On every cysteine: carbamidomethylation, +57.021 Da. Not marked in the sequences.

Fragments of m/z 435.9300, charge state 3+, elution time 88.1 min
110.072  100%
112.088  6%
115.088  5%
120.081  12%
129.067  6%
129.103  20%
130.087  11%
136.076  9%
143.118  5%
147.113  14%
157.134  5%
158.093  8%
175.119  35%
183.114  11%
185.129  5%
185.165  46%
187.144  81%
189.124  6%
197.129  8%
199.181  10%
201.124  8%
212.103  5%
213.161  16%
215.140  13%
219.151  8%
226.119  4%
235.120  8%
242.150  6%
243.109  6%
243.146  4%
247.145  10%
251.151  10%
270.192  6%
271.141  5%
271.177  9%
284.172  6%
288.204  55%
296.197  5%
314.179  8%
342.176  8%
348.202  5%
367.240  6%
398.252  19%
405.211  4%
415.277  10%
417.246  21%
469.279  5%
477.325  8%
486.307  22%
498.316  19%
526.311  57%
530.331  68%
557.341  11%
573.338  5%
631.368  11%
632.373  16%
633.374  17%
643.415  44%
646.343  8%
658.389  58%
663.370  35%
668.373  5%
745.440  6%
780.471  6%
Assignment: RLQQHLLEIR (prob. 99%)
Modified residues: none
Precursor mass error: +0.4 ppm
Bonds covered: 8 of 9
Protein match: Coiled-coil domain-containing protein 85C (CCDC85C, A6NKD9)
Location: 59-68
Order taken from the database: R1-L2
Peak labels:
110.072,immonium H
112.088,immonium R-17
158.093,y1-17
175.119,y1
242.150,LQ internal
251.151,HL internal
270.192,b2
271.177,y2-17
288.204,y2
398.252,b3
417.246,y3
498.316,a4
526.311,b4
530.331,y4
643.415,y5
646.343,b5-17
663.370,b5
780.471,y6

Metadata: The origin of the sample is Homo sapiens. Cleavage enzyme: trypsin. The fragmentation method was HCD.